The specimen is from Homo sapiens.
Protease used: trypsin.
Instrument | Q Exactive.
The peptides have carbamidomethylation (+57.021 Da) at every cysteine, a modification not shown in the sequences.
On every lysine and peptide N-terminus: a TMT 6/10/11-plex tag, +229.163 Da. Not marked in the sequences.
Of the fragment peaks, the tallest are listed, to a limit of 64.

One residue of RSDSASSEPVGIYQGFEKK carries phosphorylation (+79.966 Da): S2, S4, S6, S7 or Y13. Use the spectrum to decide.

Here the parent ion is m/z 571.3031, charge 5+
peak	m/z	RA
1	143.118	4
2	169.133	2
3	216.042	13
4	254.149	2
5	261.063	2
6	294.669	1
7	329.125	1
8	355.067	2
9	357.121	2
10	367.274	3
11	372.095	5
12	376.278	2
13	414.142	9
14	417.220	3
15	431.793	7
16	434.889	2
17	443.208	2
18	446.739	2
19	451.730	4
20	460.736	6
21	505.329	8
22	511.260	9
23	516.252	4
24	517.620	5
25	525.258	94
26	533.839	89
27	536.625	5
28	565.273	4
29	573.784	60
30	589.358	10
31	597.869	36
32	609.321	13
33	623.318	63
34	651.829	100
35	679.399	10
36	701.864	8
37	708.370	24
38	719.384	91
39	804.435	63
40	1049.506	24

Y13, not S7, is consistent with b8^2 at 525.258, b11^2 at 651.829 and y7^2 at 719.384. What is seen for b8^2 at 525.258, b11^2 at 651.829 and y7^2 at 719.384 fits Y13 and does not fit S6. Modification at Y13 explains b8^2 at 525.258, b11^2 at 651.829 and y7^2 at 719.384; modification at S4 does not. Result: site Y13, RSDSASSEPVGIY(+79.97)QGFEKK.

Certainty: 99%
Fragment annotation: 376.278 [y1], 367.274 [y2^2], 431.793 [y3^2], 505.329 [y4^2], 533.839 [y5^2], 597.869 [y6^2], 719.384 [y7^2], 517.620 [y8^3], 804.435 [y9^2], 536.625 [y9^3], 294.669 [b3^2], 417.220 [b6^2], 460.736 [b7^2], 1049.506 [b8], 525.258 [b8^2], 573.784 [b9^2], 623.318 [b10^2], 651.829 [b11^2], 708.370 [b12^2], 589.358 [y6-17^2], 451.730 [b7-18^2], 516.252 [b8-18^2], 565.273 [b9-17^2], 254.149 [internal-PVG], 329.125 [internal-IY(+79.97)-28], 357.121 [internal-IY(+79.97)], 372.095 [internal-Y(+79.97)Q], 414.142 [internal-GIY(+79.97)], 216.042 [immonium Y(ph)]